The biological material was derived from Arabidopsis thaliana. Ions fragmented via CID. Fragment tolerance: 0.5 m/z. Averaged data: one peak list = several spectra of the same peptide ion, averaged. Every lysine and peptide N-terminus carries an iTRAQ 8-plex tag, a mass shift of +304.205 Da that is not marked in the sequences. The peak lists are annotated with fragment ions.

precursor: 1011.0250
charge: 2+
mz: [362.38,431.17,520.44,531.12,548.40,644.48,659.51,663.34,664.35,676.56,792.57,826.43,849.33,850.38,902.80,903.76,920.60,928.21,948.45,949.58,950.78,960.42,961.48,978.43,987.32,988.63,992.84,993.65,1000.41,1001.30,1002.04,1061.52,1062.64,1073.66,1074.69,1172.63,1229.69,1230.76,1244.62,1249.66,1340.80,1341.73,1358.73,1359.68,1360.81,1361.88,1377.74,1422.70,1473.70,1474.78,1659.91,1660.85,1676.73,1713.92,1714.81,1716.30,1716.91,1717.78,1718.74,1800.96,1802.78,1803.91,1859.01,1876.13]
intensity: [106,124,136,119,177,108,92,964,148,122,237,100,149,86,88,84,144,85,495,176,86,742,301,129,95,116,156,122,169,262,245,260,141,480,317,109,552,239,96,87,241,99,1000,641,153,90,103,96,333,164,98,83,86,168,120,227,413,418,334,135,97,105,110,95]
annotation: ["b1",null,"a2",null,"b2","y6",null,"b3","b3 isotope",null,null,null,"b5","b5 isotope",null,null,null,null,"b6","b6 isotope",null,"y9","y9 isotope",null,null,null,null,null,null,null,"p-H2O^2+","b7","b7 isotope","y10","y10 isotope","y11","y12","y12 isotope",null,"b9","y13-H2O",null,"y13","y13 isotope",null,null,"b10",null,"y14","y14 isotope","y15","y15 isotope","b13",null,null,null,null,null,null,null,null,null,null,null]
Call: GWDEGVIGMQIGEVAR
Probability correct: 99%
Formula: C81[13C]7H141N24[15N]O27S; Theoretical neutral mass: 2020.0355 Da; Bond coverage: 10 of 15; From protein: Peptidyl-prolyl cis-trans isomerase FKBP12 (FKBP12, Q8LGG0); Organism: Arabidopsis thaliana; Order taken from the database: G8-M9, I11-E13, V14-R16